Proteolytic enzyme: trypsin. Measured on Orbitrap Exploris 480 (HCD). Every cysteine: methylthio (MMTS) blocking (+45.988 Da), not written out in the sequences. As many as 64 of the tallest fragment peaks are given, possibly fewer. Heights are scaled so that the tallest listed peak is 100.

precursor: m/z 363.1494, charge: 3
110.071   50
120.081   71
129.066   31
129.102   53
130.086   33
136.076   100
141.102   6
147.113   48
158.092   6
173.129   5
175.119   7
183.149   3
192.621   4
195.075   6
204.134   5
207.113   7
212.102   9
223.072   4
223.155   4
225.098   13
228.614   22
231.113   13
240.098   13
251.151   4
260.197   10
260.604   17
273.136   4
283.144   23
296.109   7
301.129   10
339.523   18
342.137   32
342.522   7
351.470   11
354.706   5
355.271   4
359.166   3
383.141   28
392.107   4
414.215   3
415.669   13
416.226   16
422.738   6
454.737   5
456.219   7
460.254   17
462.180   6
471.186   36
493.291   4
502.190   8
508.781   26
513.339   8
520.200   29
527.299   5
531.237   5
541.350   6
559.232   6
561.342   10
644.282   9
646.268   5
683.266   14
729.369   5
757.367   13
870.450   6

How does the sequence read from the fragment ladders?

The precursor at m/z 363.1494, charge 3+, has a neutral mass of 1086.426 Da.

From a start of water plus a proton (19.018), the y ions read from the C-terminal end:
y1 147.113: +128.095 = K
y2 296.109: +148.996 = C(+45.99)
y3 383.141: +87.032 = S
y4 520.200: +137.059 = H
y5 683.266: +163.066 = Y
MH+ minus the last y ion: 404.17 = a gap (residues unknown)

These steps get as far as <gap 404.17>YHSCK, leaving the gaps open.

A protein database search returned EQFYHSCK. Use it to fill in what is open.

- EQF: calculated 404.170, observed 404.17
Peptide mass: 1086.426 Da (calculated).

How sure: 0.99
Assigned peaks: {"immonium Y": 136.076, "immonium F": 120.081, "y1-H2O": 129.102, "immonium H": 110.071, "y1": 147.113, "y7-NH3++": 471.186, "y1-NH3": 130.086, "y5++": 342.137, "y4": 520.200, "y3": 383.141, "y4++": 260.604, "y5": 683.266, "internal-HS": 225.098, "b2-H2O": 240.098, "y6++": 415.669, "internal-YH": 301.129, "y4-H2O": 502.190, "y2": 296.109, "internal-YH-CO": 273.136}